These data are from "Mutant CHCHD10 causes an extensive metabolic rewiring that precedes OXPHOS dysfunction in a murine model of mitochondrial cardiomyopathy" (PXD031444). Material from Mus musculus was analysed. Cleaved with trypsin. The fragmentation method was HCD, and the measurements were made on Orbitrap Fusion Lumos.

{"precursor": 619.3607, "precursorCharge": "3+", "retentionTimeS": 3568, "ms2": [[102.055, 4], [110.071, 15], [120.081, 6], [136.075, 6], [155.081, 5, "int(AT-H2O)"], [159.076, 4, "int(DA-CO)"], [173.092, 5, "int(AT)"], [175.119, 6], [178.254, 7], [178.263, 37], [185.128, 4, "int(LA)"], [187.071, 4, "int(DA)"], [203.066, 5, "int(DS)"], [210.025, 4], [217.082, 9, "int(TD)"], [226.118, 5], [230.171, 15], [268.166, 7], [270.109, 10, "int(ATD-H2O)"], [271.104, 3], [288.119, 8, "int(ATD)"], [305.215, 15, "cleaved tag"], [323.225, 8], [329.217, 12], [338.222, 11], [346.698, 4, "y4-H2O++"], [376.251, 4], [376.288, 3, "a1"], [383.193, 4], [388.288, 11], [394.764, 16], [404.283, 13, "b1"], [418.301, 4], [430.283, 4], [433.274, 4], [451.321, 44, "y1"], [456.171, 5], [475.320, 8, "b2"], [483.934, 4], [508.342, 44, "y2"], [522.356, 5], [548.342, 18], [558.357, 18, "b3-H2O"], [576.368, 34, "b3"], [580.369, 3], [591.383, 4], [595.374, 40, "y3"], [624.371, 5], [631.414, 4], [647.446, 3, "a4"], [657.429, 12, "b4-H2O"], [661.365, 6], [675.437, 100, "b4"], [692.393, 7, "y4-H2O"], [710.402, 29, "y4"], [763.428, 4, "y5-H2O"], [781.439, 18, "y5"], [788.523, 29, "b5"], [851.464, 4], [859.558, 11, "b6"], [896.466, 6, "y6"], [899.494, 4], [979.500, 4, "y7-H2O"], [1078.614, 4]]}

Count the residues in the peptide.
A total of 13 residues.

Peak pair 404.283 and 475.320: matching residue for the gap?
The difference is 71.037, which corresponds to alanine (A), residue mass 71.037.

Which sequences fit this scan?
[+304.2071]-VATVLATDADSGK[+304.2071] (firm, 99%)

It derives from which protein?
Protocadherin 7 (Pcdh7, A0A0A6YY83), residues 554 to 566.

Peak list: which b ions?
b1, b2, b3, b4, b5 and b6.